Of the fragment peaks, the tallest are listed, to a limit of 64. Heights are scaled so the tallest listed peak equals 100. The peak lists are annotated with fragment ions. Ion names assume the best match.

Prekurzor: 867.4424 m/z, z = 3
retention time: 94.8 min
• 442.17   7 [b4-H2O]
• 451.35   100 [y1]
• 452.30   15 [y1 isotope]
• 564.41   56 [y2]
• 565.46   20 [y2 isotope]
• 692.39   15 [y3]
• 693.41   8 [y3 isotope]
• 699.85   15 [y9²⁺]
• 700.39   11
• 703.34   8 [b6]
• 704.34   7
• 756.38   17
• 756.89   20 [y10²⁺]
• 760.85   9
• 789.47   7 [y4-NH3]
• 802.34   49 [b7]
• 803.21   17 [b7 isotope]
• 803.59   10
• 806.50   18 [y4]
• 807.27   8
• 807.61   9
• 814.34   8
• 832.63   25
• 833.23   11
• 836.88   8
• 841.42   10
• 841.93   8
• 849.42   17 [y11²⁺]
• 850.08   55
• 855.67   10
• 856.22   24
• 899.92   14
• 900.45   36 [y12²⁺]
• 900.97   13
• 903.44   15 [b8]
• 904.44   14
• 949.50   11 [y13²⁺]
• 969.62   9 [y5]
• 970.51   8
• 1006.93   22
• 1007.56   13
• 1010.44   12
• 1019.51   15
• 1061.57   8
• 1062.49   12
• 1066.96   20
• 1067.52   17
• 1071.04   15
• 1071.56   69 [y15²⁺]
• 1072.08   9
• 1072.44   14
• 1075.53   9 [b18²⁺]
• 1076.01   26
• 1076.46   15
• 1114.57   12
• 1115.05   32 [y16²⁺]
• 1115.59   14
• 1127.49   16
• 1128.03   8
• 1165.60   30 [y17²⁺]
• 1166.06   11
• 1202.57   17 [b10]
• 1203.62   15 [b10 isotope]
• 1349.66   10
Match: [Acetyl]-TQTSENVTWLTQEAYNQLK[TMTpro] [0.99]
Modifications: acetylation on the N-terminus and a TMTpro tag on K19
Elemental formula: C108[13C]7H179N27[15N]2O39
Error: -1.4 ppm
Share of listed intensity explained: 53%
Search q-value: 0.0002
From protein: Transcription elongation factor GreA (greA, A0A291QE87)
Residues: 2-20
Protein's organism: Streptomyces formicae
Order taken from the database: T1-Q2, E5-N6, T11-A14

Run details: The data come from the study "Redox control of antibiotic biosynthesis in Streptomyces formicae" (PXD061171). The material is from Streptomyces formicae. Experimental condition: material: whole-cell biomass; medium: SFM agar; time: 5 days growth. The protein sample was treated with trypsin for digestion. Precursors were fragmented using CID; instrument: Orbitrap Eclipse. Fragment m/z values are accurate only to about 0.5.